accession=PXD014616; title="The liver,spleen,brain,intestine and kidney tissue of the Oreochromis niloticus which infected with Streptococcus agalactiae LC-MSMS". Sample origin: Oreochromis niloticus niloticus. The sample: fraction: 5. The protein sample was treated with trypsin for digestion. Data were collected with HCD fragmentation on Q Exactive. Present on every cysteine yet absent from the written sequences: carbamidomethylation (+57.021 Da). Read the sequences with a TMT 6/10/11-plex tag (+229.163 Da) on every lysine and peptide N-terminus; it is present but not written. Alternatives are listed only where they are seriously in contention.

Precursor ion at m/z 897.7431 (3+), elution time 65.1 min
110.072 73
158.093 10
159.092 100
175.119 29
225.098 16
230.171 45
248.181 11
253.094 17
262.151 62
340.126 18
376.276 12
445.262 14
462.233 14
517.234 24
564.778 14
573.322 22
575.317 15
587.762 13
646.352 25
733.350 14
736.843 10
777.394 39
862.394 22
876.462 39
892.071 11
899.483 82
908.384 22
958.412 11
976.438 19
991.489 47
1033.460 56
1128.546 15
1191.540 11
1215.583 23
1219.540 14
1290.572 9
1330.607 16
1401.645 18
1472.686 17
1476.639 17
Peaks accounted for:
- imm(H), 110.072
- y1-NH3, 158.093
- imm(W), 159.092
- y1, 175.119
- SH internal, 225.098
- cleaved tag, 230.171
- HD internal, 253.094
- y2, 262.151
- DSH internal, 340.126
- b2, 445.262
- y4, 462.233
- y10(2+), 564.778
- b3, 573.322
- y5, 575.317
- y6, 646.352
- b4, 733.350
- y14(2+), 736.843
- y7, 777.394
- b5, 862.394
- y8, 876.462
- p-NH3(3+), 892.071
- b14(2+), 908.384
- b6, 976.438
- y9, 991.489
- b7, 1033.460
- y10, 1128.546
- a8, 1191.540
- y11, 1215.583
- b8, 1219.540
- b9, 1290.572
- y12, 1330.607
- y13, 1401.645
- y14, 1472.686
- b11, 1476.639
Proposed peptide: TNQCENGWAADSHDVMALAESR (99%)
Modifications: only the fixed ones
Elemental formula: C107[13C]4H172N33[15N]O40S2
Calculated mass: 2690.2016 Da
Cleavages seen: 19 of 21
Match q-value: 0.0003
Neutral mass: 2690.207 Da
Order not shown by the fragments: T1-N2, A19-E20